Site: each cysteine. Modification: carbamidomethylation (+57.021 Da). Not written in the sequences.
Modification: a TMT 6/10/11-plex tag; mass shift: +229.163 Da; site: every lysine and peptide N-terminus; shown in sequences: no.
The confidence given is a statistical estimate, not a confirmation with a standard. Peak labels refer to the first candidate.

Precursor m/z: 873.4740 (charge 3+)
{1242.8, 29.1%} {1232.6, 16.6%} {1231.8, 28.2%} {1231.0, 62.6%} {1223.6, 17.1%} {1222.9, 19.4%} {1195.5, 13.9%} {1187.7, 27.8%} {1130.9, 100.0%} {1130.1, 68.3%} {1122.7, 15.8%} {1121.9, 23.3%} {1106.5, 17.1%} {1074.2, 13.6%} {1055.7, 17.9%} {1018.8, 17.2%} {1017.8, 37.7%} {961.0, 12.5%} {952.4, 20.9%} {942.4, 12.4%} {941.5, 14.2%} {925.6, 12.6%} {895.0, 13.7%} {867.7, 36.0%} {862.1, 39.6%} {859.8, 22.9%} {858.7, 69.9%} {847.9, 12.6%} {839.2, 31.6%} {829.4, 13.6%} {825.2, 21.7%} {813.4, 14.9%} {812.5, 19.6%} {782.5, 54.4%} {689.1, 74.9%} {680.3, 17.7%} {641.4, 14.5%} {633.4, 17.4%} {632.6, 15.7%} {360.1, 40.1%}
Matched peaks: no assignments
Candidates: unidentified
Measured neutral mass: 2617.400 Da

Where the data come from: The specimen is from Homo sapiens. The sample: material: cell line lysate. Cleaved with trypsin. Instrument: Orbitrap Fusion (fragmentation by CID). Fragment m/z values are accurate only to about 0.5.